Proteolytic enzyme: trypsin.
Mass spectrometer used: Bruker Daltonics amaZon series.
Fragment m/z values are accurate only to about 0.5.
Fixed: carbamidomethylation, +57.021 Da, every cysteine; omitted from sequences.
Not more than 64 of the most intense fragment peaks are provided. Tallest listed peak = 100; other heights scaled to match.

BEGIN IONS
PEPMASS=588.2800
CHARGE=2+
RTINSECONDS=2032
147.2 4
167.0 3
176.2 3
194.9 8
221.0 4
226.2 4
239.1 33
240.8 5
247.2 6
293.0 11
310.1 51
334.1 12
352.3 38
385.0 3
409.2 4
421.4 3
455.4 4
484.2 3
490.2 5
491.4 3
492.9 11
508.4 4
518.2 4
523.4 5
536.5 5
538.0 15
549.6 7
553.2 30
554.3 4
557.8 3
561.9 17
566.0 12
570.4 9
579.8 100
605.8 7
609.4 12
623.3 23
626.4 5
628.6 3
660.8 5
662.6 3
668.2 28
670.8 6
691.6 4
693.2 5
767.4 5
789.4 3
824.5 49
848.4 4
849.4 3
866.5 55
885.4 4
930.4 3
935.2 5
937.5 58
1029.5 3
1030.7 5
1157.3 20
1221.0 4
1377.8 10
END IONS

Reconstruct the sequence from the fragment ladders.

Precursor at m/z 588.2800 and 2+, hence neutral mass 1174.545 Da.

y ions, from the C-terminus, starting at water plus a proton (19.018):
y1 147.2: +128.2 = K/Q
y2 310.1: +162.9 = Y
y4 553.2: +243.1 = a gap that may be D + K/Q, or E + N, or G + W, or R + S (this step gives no order)
y5 668.2: +115.0 = D
y6 767.4: +99.2 = V
y7 824.5: +57.1 = G
y8 937.5: +113.0 = L/I
From the end of the y ladder to the whole peptide (MH+): 238.1 = a gap that may be H + T (this step gives no order)

b ions, from the N-terminus, starting at a proton (1.007):
b2 239.1: +238.1 = a gap that may be H + T (this step gives no order)
b3 352.3: +113.2 = L/I
b4 409.2: +56.9 = G
b5 508.4: +99.2 = V
b6 623.3: +114.9 = D
b8 866.5: +243.2 = a gap that may be D + K/Q, or E + N, or G + W, or R + S (this step gives no order)
b9 1029.5: +163.0 = Y
How far from the last b ion to MH+ minus water? 128.0 = K/Q

Partial sequence: {238.1}LGVD{243.2}Y(K/Q). Leu and Ile weigh the same, so both are written L.

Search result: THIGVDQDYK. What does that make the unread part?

238.1 Da is TH, whose residues add up to 238.107.
243.2 Da is QD, whose residues add up to 243.086.
Its calculated mass is 1174.562 Da, and the precursor gives 1174.545.

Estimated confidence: 99%
Peak identities: y_8 at 937.5, b_8 at 866.5, y_2 at 310.1, y_7 at 824.5, b_3 at 352.3, b_2 at 239.1, y_4 at 553.2, y_5 at 668.2, b_6 at 623.3, y_9^2 at 538.0, b_3-H2O at 334.1, y_2-NH3 at 293.0, b_5-H2O at 490.2, y_6 at 767.4, b_5 at 508.4, y_1 at 147.2, b_8-H2O at 848.4, y_4 M+1 at 554.3, b_4 at 409.2, b_2-H2O at 221.0, b_9 at 1029.5